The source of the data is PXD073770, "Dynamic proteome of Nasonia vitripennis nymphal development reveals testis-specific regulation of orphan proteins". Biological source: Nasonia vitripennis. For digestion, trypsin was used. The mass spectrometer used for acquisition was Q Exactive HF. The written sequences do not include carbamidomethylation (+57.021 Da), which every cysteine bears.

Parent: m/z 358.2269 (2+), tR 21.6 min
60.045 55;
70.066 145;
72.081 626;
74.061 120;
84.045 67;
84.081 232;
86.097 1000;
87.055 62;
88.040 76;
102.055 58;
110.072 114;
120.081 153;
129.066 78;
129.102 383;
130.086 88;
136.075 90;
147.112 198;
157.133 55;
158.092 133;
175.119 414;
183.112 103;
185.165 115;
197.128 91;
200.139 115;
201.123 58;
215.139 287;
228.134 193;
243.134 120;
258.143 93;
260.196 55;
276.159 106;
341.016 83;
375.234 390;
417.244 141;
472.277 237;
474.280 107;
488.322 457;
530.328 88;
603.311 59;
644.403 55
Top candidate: AGVIVTR (confidence 95%)
Modified residues: none
Error: +0.6 ppm
Matched intensity: 53%
Bonds covered: 5 of 6
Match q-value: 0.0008
Protein match: Succinate--CoA ligase [ADP/GDP-forming] subunit alpha, mitochondrial (A0A7M7IVN7)
Position in protein: 306-312
Species: Nasonia vitripennis
Neutral mass: 714.439 Da
Fragment matches:
60.045 55 none;
70.066 145 none;
72.081 626 imm(V);
74.061 120 imm(T);
84.045 67 none;
84.081 232 none;
86.097 1000 imm(L/I);
87.055 62 none;
88.040 76 none;
102.055 58 none;
110.072 114 none;
120.081 153 none;
129.066 78 b_2;
129.102 383 none;
130.086 88 none;
136.075 90 none;
147.112 198 none;
157.133 55 none;
158.092 133 y_1-NH3;
175.119 414 y_1;
183.112 103 int(VT-H2O);
185.165 115 none;
197.128 91 none;
200.139 115 a_3;
201.123 58 int(VT);
215.139 287 none;
228.134 193 b_3;
243.134 120 none;
258.143 93 none;
260.196 55 none;
276.159 106 none;
341.016 83 none;
375.234 390 y_3;
417.244 141 none;
472.277 237 none;
474.280 107 none;
488.322 457 y_4;
530.328 88 none;
603.311 59 none;
644.403 55 y_6